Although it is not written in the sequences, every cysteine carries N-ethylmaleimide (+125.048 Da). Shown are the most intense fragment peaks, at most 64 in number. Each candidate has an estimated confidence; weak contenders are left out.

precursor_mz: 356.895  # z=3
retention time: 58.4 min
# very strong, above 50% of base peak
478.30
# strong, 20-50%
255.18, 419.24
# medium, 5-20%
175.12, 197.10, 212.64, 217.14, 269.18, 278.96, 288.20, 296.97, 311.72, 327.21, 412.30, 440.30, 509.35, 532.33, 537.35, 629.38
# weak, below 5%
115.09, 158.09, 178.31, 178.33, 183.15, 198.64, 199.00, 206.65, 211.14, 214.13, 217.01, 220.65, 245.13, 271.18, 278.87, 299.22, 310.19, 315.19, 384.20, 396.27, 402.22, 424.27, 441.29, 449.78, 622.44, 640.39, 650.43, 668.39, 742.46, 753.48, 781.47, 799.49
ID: IGRLPIMLR
Estimated confidence: 99%
Modified residues: none
Formula: C48H89N15O10S
Matched intensity: 73%
Neutral mass: 1067.663 Da
What each peak is: 175.12 -> y(1), 288.20 -> y(2), 419.24 -> y(3), 532.33 -> y(4), 629.38 -> y(5), 315.19 -> y(5)²⁺, 742.46 -> y(6), 449.78 -> y(7)²⁺, 478.30 -> y(8)²⁺, 327.21 -> b(3), 440.30 -> b(4), 220.65 -> b(4)²⁺, 537.35 -> b(5), 269.18 -> b(5)²⁺, 650.43 -> b(6), 781.47 -> b(7), 158.09 -> y(1)-NH3, 271.18 -> y(2)-NH3, 402.22 -> y(3)-NH3, 310.19 -> b(3)-NH3, 299.22 -> a(3), 412.30 -> a(4), 509.35 -> a(5), 622.44 -> a(6), 753.48 -> a(7), 183.15 -> int(LP-CO), 211.14 -> int(LP), 214.13 -> int(GR), 217.14 -> int(IM-CO), 245.13 -> int(IM), 424.27 -> int(GRLP)

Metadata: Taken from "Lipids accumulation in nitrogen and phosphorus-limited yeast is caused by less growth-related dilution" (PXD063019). Species in the dataset: Yarrowia lipolytica and Rhodotorula toruloides. Sample details: strain: IFO0880; material: cells; method: label-free data-dependent acquisition, Orbitrap Fusion Lumos. The protein sample was treated with trypsin for digestion. Tandem mass spectra were obtained by HCD.